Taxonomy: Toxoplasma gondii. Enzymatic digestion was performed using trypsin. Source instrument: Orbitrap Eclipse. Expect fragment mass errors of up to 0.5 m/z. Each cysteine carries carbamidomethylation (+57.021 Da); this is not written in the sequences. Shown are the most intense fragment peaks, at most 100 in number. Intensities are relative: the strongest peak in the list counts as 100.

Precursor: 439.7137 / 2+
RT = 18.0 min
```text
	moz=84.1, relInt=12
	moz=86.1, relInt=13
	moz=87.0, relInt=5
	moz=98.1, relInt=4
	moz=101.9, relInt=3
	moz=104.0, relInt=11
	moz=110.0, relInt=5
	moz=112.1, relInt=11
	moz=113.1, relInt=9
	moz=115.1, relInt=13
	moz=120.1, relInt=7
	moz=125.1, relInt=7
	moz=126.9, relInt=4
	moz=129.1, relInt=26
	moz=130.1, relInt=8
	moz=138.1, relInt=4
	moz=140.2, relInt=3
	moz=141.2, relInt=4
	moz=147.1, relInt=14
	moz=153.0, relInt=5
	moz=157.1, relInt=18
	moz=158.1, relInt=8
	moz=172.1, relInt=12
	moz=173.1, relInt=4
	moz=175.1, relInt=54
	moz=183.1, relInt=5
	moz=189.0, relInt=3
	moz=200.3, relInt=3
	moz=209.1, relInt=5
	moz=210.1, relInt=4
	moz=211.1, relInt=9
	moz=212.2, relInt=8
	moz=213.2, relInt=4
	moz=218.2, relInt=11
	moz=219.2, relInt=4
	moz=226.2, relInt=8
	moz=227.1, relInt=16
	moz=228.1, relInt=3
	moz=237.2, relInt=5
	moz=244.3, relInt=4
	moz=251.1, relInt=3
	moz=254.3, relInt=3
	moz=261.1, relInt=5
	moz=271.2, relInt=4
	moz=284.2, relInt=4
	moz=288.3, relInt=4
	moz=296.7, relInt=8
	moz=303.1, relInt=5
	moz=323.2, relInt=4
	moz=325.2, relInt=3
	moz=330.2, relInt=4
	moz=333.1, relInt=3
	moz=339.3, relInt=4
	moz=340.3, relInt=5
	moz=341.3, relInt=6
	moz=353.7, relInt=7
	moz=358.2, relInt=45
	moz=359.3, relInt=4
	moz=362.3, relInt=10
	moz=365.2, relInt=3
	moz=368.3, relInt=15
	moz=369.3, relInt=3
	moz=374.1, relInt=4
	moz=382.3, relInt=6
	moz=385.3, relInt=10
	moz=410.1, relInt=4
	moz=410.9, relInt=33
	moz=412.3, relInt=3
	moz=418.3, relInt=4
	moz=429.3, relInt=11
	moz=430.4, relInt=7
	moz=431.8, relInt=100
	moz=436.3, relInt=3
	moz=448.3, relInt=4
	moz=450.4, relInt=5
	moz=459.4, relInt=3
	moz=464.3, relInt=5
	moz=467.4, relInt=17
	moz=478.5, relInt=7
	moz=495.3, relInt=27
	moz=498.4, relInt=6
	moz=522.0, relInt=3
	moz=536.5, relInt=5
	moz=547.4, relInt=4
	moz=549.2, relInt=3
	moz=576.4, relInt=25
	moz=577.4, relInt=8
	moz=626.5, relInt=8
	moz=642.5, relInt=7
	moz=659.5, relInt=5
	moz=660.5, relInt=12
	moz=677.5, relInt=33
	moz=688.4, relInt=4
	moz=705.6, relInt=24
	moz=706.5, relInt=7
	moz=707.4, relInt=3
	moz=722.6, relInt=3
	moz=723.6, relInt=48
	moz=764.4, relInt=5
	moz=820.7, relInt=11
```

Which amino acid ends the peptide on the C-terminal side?
The residue is lysine (K).

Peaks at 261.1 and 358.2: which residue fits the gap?
Here the gap is 97.1, a match for proline (P) with its residue mass of 97.1.

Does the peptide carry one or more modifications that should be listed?
No modifications to list.

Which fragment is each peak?
147.1 y1 +K, 261.1 y2 +N, 358.2 y3 +P, 429.3 y4 +A, 576.4 y5 +F, 764.4 y7 +GM, 115.1 b2 +GG, 172.1 b3 +G, 303.1 b4 +M, 129.1 y1-18, 340.3 y3-18, 341.3 y3-17, 412.3 y4-17, 104.0 imm M, 120.1 imm F, 359.3 y3 M+1, 577.4 y5 M+1

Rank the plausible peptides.
GGGMFAPNK - firm, 99%